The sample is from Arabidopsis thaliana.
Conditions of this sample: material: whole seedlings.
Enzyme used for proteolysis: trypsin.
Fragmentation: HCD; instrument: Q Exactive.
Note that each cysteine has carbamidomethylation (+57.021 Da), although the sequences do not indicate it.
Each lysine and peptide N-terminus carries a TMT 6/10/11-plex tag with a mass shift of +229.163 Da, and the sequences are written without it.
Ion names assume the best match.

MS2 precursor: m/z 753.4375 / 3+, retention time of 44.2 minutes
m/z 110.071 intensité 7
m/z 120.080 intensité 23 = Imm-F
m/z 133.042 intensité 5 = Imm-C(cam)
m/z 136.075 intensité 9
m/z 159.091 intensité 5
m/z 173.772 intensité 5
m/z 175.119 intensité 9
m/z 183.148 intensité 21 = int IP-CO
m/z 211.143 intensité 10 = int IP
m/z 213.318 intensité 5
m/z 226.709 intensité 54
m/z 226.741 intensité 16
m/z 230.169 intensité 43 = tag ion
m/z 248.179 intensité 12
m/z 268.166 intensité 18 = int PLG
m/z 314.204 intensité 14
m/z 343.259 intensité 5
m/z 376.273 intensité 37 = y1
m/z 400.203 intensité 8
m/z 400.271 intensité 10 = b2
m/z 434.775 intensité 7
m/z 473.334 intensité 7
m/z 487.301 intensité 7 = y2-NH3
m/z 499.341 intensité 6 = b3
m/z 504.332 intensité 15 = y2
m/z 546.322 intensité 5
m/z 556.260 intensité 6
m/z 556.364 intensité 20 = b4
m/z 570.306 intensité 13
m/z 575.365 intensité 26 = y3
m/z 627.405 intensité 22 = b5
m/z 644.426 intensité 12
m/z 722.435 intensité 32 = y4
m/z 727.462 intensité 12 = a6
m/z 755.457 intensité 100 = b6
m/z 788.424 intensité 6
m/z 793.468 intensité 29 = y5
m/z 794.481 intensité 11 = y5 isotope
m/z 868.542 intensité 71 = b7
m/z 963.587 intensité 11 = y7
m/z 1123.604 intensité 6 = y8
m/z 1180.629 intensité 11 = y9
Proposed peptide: GIVGAQIPLGCGLAFAQK - confident, 99%
Modifications: only the fixed ones; Precursor error: -5.1 ppm; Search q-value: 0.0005; Measured neutral mass: 2257.291 Da; Order taken from the database: G1-I2, P8-L9, G12-L13